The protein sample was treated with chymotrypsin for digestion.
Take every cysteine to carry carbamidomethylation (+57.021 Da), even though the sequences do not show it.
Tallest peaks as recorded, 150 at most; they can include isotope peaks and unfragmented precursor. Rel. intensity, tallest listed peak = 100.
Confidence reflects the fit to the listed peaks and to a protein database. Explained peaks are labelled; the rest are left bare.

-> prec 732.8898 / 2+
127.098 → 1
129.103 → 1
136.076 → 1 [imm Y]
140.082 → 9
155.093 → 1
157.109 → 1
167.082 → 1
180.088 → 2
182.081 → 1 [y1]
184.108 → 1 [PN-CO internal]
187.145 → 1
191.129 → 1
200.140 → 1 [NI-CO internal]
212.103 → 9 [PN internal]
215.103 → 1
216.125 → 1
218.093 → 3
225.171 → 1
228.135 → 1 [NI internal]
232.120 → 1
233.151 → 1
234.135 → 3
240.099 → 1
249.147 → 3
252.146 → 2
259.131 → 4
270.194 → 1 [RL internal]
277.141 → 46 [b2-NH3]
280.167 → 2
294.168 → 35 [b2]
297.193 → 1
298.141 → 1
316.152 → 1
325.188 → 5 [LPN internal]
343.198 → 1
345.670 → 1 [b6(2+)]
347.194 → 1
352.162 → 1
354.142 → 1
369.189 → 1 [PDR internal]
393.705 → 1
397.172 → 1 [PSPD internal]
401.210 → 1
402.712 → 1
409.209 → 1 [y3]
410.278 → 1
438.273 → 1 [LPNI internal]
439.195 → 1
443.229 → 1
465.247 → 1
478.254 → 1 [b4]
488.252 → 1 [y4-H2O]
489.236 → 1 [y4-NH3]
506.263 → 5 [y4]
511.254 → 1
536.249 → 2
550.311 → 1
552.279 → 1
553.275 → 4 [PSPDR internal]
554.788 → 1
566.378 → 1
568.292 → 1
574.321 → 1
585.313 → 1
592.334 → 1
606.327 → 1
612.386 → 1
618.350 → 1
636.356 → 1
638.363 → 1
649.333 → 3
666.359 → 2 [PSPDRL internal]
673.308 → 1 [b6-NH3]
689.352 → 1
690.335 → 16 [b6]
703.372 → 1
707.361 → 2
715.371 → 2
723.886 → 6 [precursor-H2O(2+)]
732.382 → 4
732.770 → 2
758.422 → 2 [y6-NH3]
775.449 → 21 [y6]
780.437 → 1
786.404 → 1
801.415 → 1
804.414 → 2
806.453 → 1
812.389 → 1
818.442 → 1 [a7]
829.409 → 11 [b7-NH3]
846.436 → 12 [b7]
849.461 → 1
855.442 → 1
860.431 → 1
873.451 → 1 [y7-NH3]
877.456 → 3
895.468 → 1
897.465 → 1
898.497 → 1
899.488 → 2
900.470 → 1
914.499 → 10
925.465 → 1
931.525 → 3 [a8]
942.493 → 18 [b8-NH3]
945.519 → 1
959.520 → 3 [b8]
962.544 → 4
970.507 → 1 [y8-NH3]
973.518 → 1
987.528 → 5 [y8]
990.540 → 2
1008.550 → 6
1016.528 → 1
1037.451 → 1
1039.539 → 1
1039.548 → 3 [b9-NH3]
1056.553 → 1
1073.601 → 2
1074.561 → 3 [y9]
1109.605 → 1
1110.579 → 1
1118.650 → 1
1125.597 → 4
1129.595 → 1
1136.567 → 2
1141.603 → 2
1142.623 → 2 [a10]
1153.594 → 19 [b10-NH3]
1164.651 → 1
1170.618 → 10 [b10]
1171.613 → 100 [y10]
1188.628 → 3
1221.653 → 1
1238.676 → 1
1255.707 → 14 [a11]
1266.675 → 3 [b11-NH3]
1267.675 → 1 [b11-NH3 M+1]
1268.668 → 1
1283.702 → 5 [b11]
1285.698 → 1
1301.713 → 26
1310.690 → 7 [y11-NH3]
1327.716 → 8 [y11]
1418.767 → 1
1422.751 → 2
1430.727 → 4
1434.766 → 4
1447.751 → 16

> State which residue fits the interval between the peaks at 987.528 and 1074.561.
The two peaks differ by 87.033; this matches serine (S), residue mass 87.032.

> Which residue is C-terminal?
It is tyrosine (Y).

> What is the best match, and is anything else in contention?
  HRPSPDRLPNIY	confident

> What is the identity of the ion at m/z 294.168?
For m/z 294.168, the assignment is b2: the first 2 residues (HR), charge 1+.

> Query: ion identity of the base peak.
Ion y10 is the peak at m/z 1171.613: the last 10 residues (PSPDRLPNIY), charge 1+.

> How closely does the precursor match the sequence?
With a calculated m/z of 732.8889, the error comes to +1.2 ppm.